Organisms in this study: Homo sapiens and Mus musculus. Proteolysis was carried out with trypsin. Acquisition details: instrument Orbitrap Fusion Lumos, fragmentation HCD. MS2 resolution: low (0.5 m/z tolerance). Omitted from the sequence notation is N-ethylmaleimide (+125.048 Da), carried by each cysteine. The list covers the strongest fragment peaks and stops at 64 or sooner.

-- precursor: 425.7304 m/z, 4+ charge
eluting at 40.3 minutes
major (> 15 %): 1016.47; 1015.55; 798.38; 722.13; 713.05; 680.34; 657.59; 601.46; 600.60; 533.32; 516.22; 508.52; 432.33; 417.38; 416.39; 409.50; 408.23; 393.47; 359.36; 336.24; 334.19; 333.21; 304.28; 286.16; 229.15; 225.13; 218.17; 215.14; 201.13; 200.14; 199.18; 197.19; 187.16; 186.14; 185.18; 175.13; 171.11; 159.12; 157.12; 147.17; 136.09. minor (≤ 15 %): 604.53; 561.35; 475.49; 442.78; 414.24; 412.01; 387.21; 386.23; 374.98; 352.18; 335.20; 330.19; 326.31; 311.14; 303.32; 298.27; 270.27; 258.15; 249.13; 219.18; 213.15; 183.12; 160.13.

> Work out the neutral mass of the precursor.
The calculation (m/z − 1.00728) × 4 returns 1698.892 Da.

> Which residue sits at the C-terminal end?
Lysine, symbol K.

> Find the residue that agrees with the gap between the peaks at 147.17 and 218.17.
The spacing comes out at 71.00. That corresponds to alanine (A), residue mass 71.04.

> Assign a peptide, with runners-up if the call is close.
TLFLELM(+15.99)EQYVVAK 99%

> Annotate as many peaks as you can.
y2	218.17
y1	147.17
y2-NH3	201.13
y3^2	159.12
b2	215.14
y4	416.39
immonium Y	136.09
y2-H2O	200.14
b2-H2O	197.19
b5 or y10-H2O^2	604.53
b4	475.49
b9^2 or y5-H2O	561.35